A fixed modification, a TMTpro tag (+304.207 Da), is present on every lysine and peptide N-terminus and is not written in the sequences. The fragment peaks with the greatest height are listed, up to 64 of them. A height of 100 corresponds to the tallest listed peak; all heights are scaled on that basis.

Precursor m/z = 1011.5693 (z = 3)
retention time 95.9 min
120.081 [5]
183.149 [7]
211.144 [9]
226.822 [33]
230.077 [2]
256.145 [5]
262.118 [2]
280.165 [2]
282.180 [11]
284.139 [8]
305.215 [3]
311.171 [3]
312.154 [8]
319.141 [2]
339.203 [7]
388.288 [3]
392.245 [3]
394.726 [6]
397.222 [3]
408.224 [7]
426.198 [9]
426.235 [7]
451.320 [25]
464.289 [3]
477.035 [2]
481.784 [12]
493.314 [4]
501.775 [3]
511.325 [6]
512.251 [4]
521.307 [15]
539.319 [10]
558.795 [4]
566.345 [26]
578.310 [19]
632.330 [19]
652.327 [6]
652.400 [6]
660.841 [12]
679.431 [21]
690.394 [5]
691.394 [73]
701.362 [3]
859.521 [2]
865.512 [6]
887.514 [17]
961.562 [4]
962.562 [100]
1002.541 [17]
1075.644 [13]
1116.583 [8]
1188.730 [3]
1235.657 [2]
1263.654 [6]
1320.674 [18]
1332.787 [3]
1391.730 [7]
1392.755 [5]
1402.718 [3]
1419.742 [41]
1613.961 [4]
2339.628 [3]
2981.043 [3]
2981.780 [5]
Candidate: SGELPVDNFGVPLAGSLIPWIDK (0.99)
Modified residues: only the fixed ones; Elemental formula: C129[13C]14H224N28[15N]4O39
Explained peaks:
120.081 [5] "imm F"
183.149 [7] "LP-CO internal"
211.144 [9] "LP internal"
226.822 [33] "n/a"
230.077 [2] "DN internal"
256.145 [5] "PW-CO internal"
262.118 [2] "NF internal"
280.165 [2] "n/a"
282.180 [11] "PLA internal"
284.139 [8] "PW internal"
305.215 [3] "whole tag"
311.171 [3] "n/a"
312.154 [8] "PVD internal"
319.141 [2] "NFG internal"
339.203 [7] "PLAG internal"
388.288 [3] "n/a"
392.245 [3] "b1"
394.726 [6] "n/a"
397.222 [3] "IPW internal"
408.224 [7] "n/a"
426.198 [9] "PVDN internal"
426.235 [7] "PLAGS internal"
451.320 [25] "y1"
464.289 [3] "n/a"
477.035 [2] "n/a"
481.784 [12] "y5(2+)"
493.314 [4] "n/a"
501.775 [3] "n/a"
511.325 [6] "n/a"
512.251 [4] "PWID internal"
521.307 [15] "n/a"
539.319 [10] "PLAGSL internal"
558.795 [4] "n/a"
566.345 [26] "y2"
578.310 [19] "b3"
632.330 [19] "n/a"
652.327 [6] "n/a"
652.400 [6] "n/a"
660.841 [12] "n/a"
679.431 [21] "y3"
690.394 [5] "n/a"
691.394 [73] "b4"
701.362 [3] "n/a"
859.521 [2] "a6"
865.512 [6] "y4"
887.514 [17] "b6"
961.562 [4] "n/a"
962.562 [100] "y5"
1002.541 [17] "b7"
1075.644 [13] "y6"
1116.583 [8] "b8"
1188.730 [3] "y7"
1235.657 [2] "a9"
1263.654 [6] "b9"
1320.674 [18] "b10"
1332.787 [3] "y9"
1391.730 [7] "n/a"
1392.755 [5] "n/a"
1402.718 [3] "b11-NH3"
1419.742 [41] "b11"
1613.961 [4] "y12"
2339.628 [3] "n/a"
2981.043 [3] "n/a"
2981.780 [5] "n/a"

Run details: The proteins were cleaved with trypsin. MS/MS acquired on Orbitrap Fusion Lumos.